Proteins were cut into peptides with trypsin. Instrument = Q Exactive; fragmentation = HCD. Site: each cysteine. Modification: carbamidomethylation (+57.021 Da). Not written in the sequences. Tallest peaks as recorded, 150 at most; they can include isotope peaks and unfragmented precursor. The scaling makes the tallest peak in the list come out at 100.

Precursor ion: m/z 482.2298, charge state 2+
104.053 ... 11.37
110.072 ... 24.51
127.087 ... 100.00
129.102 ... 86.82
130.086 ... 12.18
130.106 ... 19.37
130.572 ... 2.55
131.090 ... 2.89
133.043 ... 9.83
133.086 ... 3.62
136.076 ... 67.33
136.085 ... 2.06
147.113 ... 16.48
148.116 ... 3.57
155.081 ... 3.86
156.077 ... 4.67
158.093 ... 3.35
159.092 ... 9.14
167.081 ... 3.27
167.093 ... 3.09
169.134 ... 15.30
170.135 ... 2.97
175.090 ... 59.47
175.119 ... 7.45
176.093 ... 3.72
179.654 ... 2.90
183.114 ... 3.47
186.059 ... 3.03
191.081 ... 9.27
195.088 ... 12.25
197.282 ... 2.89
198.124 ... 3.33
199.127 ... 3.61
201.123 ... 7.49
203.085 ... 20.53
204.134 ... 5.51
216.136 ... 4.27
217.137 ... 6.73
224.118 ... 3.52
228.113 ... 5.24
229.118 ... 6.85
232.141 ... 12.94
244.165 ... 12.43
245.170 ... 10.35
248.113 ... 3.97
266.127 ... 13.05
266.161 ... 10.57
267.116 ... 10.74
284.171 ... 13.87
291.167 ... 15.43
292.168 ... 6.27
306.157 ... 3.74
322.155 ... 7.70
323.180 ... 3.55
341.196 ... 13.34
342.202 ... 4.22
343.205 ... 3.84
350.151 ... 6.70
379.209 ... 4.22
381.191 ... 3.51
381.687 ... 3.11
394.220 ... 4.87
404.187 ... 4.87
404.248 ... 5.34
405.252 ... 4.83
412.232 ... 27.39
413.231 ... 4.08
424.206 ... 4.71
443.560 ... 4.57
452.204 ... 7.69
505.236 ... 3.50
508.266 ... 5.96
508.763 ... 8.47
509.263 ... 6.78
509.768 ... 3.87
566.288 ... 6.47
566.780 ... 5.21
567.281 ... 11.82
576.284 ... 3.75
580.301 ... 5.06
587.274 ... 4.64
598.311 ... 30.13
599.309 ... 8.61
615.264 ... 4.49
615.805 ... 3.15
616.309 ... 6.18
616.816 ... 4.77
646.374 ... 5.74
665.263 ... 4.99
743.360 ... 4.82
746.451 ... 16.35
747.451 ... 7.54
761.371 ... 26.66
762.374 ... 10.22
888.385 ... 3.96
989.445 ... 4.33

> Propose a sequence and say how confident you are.
AMYWAGHK
Est. probability: 99%

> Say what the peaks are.
104.053 (imm(M)), 110.072 (imm(H)), 129.102 (y1-18), 130.086 (y1-17), 130.106 (y1-18 isotope), 131.090 (y1-17 isotope), 136.076 (imm(Y)), 147.113 (y1), 148.116 (y1 isotope), 159.092 (imm(W)), 175.090 (a2), 176.093 (a2 isotope), 203.085 (b2), 266.127 (internal AGH), 266.161 (y2-18), 284.171 (y2), 341.196 (y3), 342.202 (y3 isotope), 381.191 (y6^2), 394.220 (y4-18), 412.232 (y4), 413.231 (y4 isotope), 452.204 (internal WAGH), 598.311 (y5), 599.309 (y5 isotope), 761.371 (y6), 762.374 (y6 isotope)

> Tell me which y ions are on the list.
y1, y2, y3, y4, y5 and y6.

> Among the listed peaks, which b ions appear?
b2.